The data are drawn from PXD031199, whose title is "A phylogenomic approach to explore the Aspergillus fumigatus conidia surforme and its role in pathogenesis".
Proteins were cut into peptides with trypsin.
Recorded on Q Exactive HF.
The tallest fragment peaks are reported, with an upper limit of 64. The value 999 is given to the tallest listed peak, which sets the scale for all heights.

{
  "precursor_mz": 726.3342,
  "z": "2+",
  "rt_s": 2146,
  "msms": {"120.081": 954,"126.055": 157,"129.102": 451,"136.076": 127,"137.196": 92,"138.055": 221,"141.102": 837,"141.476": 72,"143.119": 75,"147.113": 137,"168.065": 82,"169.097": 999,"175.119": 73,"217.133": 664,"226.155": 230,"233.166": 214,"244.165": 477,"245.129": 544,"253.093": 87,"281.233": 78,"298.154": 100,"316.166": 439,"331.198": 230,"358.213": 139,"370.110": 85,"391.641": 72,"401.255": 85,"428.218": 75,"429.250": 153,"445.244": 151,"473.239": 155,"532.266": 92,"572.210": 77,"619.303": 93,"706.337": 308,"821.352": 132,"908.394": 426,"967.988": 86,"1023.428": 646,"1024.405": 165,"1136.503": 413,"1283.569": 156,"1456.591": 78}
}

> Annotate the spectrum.
147.113 = y1, 244.165 = y2, 331.198 = y3, 445.244 = y4, 532.266 = y5, 619.303 = y6, 706.337 = y7, 908.394 = y9, 1023.428 = y10, 1136.503 = y11, 1283.569 = y12, 169.097 = b2, 316.166 = b3, 429.250 = b4, 129.102 = y1-H2O, 226.155 = y2-H2O, 428.218 = y4-NH3, 298.154 = b3-H2O, 141.102 = a2, 401.255 = a4, 217.133 = int. PF-CO, 245.129 = int. PF, 358.213 = int. PFL, 473.239 = int. PFLD, 120.081 = imm. F

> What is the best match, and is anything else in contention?
APFLDSDSSSNSPK - 0.99